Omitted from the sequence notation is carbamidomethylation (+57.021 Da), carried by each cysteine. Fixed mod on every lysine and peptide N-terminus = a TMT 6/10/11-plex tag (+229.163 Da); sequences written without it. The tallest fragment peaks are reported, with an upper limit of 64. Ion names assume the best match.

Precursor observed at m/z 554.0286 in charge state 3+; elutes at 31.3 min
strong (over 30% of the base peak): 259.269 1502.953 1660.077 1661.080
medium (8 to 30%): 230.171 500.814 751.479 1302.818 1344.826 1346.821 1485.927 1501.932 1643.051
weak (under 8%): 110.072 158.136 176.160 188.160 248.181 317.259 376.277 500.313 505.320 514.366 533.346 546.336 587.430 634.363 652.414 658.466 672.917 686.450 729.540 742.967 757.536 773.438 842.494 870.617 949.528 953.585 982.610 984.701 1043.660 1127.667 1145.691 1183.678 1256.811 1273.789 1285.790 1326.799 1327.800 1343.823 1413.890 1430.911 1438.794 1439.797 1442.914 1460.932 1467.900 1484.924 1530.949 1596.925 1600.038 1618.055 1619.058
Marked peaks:
m/z 376.277: y1
m/z 505.320: y2
m/z 634.363: y3
m/z 587.430: b1
m/z 658.466: b2
m/z 757.536: b3
m/z 870.617: b4
m/z 773.438: y4-NH3
m/z 729.540: a3
m/z 1660.077: parent
m/z 230.171: intact tag
m/z 1661.080: parent M+1
Suggested sequence: KAVLREEK
Probability correct: 0.90
Other possibilities: none
Chemical formula: C66[13C]12H137N16[15N]3O19
Calculated mass: 1659.0652 Da
Error: -0.7 ppm
Share of listed intensity explained: 33%
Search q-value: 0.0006
From protein: Polyribonucleotide nucleotidyltransferase (pnp, P50849)
Protein's organism: Bacillus subtilis
Order taken from the database: none

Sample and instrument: The sample originates from Bacillus subtilis PY79. Conditions of this sample: strain: PY79; material: mature spores; extract: high pH reversed-phase peptide fraction; fraction: 6. Cleaved with trypsin. The measurements were made on Orbitrap Fusion.